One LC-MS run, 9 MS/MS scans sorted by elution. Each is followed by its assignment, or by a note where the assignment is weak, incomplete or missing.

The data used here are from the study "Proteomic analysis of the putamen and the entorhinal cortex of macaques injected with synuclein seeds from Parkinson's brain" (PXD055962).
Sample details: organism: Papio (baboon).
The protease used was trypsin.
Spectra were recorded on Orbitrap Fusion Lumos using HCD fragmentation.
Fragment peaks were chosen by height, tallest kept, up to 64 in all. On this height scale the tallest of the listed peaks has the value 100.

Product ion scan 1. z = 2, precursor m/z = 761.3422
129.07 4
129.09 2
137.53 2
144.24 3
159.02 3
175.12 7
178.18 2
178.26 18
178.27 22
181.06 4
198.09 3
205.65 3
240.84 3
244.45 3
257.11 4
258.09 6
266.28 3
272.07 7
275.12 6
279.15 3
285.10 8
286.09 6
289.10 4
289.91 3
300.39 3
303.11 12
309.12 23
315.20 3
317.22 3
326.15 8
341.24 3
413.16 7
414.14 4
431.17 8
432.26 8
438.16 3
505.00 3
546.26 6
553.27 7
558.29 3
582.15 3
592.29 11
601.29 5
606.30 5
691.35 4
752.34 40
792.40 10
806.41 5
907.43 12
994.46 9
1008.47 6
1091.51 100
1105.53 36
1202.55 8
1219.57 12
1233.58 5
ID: no peptide assigned

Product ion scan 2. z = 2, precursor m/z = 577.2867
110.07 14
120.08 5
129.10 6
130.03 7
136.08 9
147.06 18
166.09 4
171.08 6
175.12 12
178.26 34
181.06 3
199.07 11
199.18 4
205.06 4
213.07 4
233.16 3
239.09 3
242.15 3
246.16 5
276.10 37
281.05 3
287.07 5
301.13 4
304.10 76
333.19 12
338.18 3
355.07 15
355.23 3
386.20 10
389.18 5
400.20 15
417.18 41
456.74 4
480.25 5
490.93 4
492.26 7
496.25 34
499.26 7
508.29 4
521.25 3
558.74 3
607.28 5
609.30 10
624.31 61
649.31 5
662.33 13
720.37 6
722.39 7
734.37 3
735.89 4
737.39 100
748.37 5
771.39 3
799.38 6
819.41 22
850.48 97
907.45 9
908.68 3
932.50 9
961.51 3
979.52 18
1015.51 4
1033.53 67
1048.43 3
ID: C(pam)EILQYSAR, probability 90%
Elemental formula: C49H80N14O16S | Calculated mass: 1152.5597 Da | Intensity explained: 59%
Annotation: y1 at 175.12, y2 at 246.16, y3 at 333.19, y4 at 496.25, y5 at 624.31, y6 at 737.39, y7 at 850.48, y8 at 979.52, b2 at 304.10, b3 at 417.18, y5-NH3 at 607.28, y6-NH3 at 720.37, y8-H2O at 961.51, a1 at 147.06, a2 at 276.10, a3 at 389.18, internal-LQ at 242.15, internal-ILQ at 355.23, immonium Y at 136.08

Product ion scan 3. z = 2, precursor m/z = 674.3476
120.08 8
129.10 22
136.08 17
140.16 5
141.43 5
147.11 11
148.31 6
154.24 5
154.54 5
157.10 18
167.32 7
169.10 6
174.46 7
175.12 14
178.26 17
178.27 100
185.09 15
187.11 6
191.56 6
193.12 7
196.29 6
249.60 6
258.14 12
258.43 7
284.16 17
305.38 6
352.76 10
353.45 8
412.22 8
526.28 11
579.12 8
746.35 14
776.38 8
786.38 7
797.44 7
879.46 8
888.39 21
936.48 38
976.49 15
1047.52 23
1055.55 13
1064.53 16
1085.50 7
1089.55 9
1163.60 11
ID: SPVQGTINFEQK, probability 90%
Elemental formula: C59H94N16O20 | Calculated mass: 1346.6830 Da | Intensity explained: 35% | Specificity: one end was not made by the enzyme
Annotation: y1 at 147.11, y7 at 879.46, y8 at 936.48, y9 at 1064.53, y10 at 1163.60, b2 at 185.09, b3 at 284.16, b4 at 412.22, y1-H2O at 129.10, y2-NH3 at 258.14, y9-NH3 at 1047.52, a2 at 157.10, immonium F at 120.08

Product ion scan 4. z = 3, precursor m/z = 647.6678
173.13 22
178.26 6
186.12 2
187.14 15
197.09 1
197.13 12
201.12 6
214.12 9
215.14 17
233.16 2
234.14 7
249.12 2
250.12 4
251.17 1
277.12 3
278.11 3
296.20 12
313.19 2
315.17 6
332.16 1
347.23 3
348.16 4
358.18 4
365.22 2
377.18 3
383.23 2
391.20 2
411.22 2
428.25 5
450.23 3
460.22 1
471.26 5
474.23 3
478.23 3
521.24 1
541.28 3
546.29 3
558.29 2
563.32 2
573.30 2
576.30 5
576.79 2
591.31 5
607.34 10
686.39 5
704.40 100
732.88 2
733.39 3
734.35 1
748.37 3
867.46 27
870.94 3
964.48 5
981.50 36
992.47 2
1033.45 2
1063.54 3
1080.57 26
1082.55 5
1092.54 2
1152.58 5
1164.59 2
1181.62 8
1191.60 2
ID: TVFEALQAPAC(cam)HE(me)NLVK, probability 30%
Annotation: y9++ at 541.28, y10 at 1152.58, y10++ at 576.79, y13++ at 732.88, y15++ at 870.94, b2 at 201.12, y9-H2O at 1063.54, a2 at 173.13, y13++ isotope at 733.39

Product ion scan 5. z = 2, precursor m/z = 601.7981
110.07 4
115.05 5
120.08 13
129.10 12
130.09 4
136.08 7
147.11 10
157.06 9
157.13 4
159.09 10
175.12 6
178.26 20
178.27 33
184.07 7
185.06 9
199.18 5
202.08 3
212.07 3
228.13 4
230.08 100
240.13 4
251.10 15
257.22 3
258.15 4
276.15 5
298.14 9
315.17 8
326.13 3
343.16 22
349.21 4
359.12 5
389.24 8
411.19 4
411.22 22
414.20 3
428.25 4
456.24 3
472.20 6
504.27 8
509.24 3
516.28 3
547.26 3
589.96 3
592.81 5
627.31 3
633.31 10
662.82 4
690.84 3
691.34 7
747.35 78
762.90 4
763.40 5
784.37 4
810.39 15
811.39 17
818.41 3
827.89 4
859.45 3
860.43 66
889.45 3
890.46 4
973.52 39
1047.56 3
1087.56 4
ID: N(deam)NLLNEDLEK, probability 60%; or NN(deam)LLNEDLEK, probability 40%
The fragments leave the site open.
Annotation for the leading candidate: y1 at 147.11, y2 at 276.15, y3 at 389.24, y4 at 504.27, y5 at 633.31, y6 at 747.35, y7 at 860.43, y8 at 973.52, y9 at 1087.56, b2 at 230.08, b3 at 343.16, b4 at 456.24, y1-H2O at 129.10, y1-NH3 at 130.09, y2-H2O at 258.15, b2-H2O at 212.07, b3-NH3 at 326.13, a2 at 202.08, a3 at 315.17, a4 at 428.25, internal-NL at 228.13, internal-NED at 359.12, internal-LNED at 472.20

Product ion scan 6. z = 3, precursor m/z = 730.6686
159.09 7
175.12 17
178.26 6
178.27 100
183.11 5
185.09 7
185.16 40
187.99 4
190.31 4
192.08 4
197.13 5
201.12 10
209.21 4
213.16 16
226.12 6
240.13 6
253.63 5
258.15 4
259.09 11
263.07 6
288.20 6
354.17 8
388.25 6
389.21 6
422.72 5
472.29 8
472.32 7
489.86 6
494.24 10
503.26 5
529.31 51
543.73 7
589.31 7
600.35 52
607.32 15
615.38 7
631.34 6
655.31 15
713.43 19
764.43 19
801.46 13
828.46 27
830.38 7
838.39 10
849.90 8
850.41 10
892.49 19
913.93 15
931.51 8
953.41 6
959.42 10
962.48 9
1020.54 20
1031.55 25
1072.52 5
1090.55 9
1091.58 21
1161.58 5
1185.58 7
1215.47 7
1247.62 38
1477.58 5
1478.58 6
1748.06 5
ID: EHINLGC(pam)DM(ox)DFDIAGPSIR, probability 75%
Annotation: y1 at 175.12, y2 at 288.20, y4 at 472.29, y5 at 529.31, y6 at 600.35, y7 at 713.43, y8 at 828.46, y10 at 1090.55, b4 at 494.24, b5 at 607.32, b7 at 838.39, b8 at 953.41, b10 at 1215.47, b12 at 1477.58, b5-H2O at 589.31, internal-AGP at 226.12, b12 isotope at 1478.58

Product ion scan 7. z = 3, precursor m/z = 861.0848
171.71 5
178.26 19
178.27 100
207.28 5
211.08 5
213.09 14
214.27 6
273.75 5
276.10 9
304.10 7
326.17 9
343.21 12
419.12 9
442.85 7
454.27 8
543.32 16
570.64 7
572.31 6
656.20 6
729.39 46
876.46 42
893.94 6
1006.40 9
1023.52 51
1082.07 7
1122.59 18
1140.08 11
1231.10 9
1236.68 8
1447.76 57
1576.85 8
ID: C(cam)E(me)DC(cam)QSLVKPDIVFFGESLPAR, probability 35%
Annotation: y3 at 343.21, y5 at 543.32, y7 at 729.39, y8 at 876.46, y9 at 1023.52, y10 at 1122.59, y13 at 1447.76, y19++ at 1082.07, b2 at 304.10, b3 at 419.12, b8 at 1006.40, a2 at 276.10, internal-PD at 213.09, internal-PDI at 326.17, internal-KPDI at 454.27, internal-PDIVF at 572.31

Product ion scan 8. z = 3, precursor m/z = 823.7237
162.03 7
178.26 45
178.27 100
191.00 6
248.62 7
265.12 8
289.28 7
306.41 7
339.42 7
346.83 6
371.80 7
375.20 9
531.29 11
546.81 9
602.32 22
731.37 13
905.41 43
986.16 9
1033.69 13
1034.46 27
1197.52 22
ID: IFNIQLEDEGIYEC(pam)EAENIR, probability 40%
Annotation: y4 at 531.29, y5 at 602.32, y6 at 731.37, y7 at 905.41, y8 at 1034.46, y9 at 1197.52, b3 at 375.20

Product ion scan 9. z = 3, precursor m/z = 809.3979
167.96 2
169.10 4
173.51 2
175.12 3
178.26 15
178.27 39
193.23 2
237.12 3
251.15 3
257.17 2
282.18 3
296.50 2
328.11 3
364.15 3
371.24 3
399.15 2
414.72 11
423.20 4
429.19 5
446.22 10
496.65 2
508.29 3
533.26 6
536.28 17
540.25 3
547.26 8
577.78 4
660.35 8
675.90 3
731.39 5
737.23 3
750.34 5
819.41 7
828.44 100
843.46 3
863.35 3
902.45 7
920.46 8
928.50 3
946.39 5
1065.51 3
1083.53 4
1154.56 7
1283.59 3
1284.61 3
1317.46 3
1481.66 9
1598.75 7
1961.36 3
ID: HLGDIPWTYAEDTVPALTPC(pam)R, probability 75%
Annotation: y1 at 175.12, y3 at 446.22, y4 at 547.26, y5 at 660.35, y6 at 731.39, y7 at 828.44, y7++ at 414.72, b2 at 251.15, b4 at 423.20, b5 at 536.28, b7 at 819.41, b8 at 920.46, b9 at 1083.53, b10 at 1154.56, b10++ at 577.78, b13++ at 750.34, b14 at 1598.75, y3-NH3 at 429.19, b8-H2O at 902.45, b9-H2O at 1065.51, b9-H2O++ at 533.26, b13-H2O at 1481.66, a5 at 508.29, internal-PA at 169.10, internal-PAL at 282.18, internal-YAE at 364.15